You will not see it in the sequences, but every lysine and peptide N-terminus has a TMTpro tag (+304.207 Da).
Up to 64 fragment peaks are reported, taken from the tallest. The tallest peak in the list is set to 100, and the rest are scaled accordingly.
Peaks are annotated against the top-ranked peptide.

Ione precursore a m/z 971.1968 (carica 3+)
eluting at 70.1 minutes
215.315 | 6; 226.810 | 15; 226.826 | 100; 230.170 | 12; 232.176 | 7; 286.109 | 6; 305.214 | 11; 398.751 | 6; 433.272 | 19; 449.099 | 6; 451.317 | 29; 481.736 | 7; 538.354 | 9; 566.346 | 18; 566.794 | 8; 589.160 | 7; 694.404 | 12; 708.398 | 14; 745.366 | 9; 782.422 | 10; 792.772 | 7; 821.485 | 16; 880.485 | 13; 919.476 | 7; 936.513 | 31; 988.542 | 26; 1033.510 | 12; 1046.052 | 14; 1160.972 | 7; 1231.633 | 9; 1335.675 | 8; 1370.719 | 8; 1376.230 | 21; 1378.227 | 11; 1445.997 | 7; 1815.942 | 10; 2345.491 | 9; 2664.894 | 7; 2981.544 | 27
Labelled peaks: 305.21: cleaved tag | 433.27: b1 | 451.32: y1 | 566.35: y2 | 694.40: y3 | 708.40: b3 | 821.49: b4 | 880.49: y4 | 919.48: b5-NH3 | 936.51: b5 | 988.54: y11^2 | 1046.05: y12^2 | 1231.63: y15-NH3^2 | 1335.68: b9
Best match: QQFLN(+0.98)GQVDKYTWQDK
How sure: near certain
Next best: none
Chemical formula: C114[13C]21H206N26[15N]6O38
Explained intensity: 41%
Backbone bonds with an ion: 9 of 15
Protein: Lipopolysaccharide biosynthesis protein (rffA, Q6MLY2)
Location: 214-229
Protein's organism: Bdellovibrio bacteriovorus
Precursor neutral mass: 2910.569 Da
Residues the ladder does not order: Q2-F3, G6-D9, K10-T12

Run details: The digest was prepared with trypsin. The peptides were measured on Orbitrap Fusion Lumos.